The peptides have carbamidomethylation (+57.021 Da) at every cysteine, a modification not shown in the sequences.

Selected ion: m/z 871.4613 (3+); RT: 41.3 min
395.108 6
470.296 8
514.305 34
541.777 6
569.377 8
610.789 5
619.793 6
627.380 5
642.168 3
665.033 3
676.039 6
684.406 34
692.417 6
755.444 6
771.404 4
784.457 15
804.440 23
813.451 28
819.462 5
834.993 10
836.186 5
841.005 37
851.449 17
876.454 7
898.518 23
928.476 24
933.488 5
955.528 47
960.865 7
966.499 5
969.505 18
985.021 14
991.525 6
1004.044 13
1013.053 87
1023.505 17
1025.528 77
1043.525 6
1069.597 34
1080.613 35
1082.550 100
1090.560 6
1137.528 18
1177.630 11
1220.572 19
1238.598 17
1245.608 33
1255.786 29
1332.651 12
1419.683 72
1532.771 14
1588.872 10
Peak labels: 514.305 (y4+), 627.380 (y5+ +L), 684.406 (y6+ +G), 813.451 (y7+ +E), 928.476 (y8+ +D), 1025.528 (y9+ +P), 1082.550 (y10+ +G), 541.777 (y10++), 1245.608 (y11+ +Y), 1332.651 (y12+ +S), 1419.683 (y13+ +S), 1532.771 (y14+ +I), 470.296 (b4+), 569.377 (b5+ +V), 755.444 (b6+ +W), 1080.613 (b9+ +DPI)
Proposed peptide: VKELVWDPIISSYGPDEGLPELR - 99%
Calculated mass: 2611.3534 Da
Backbone bonds with an ion: 14 of 22
Measured neutral mass: 2611.362 Da
Order taken from the database: V1-L4, D7-I9, P20-R23

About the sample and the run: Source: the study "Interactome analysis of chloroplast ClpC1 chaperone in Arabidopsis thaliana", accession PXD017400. The sample derives from Arabidopsis thaliana. Conditions of this sample: material: rosette leaf, StrepTactin affinity eluate. The enzyme used for digestion was trypsin. The data come from Q Exactive.